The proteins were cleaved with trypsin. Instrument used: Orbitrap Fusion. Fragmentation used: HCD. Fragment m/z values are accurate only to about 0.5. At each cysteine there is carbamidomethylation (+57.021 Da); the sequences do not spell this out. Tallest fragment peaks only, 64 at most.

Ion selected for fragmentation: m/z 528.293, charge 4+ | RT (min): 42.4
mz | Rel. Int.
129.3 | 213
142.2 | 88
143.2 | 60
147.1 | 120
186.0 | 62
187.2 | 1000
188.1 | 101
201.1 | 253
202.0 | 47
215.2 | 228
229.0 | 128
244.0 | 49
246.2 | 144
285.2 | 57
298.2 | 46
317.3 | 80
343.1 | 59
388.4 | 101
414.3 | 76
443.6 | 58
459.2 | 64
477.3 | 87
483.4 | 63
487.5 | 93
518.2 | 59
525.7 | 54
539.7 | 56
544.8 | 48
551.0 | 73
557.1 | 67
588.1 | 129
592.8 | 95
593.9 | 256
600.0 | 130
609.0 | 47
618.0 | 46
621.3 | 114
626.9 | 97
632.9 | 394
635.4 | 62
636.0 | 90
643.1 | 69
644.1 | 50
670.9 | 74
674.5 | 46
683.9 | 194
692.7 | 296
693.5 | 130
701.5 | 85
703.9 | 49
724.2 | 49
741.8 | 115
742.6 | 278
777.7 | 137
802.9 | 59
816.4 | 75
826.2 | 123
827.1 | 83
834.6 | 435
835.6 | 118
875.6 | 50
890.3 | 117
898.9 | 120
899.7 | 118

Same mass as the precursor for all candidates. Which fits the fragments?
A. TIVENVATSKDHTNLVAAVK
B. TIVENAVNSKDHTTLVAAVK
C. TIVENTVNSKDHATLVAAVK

Choice B, TIVENAVNSKDHTTLVAAVK. Compare the matched b and y ions: 17 for A, 21 for B and 18 for C.

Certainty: almost certain
Peak labels: y1 +K at 147.1; y2 +V at 246.2; y3 +A at 317.3; y4 +A at 388.4; y5 +V at 487.5; y7 +TL at 701.5; y12²⁺ at 635.4; y13²⁺ +N at 692.7; y14²⁺ +V at 741.8; y15²⁺ +A at 777.7; y16²⁺ +N at 834.6; y17²⁺ +E at 898.9; y17³⁺ at 600.0; y18³⁺ +V at 632.9; b2 +TI at 215.2; a2 at 187.2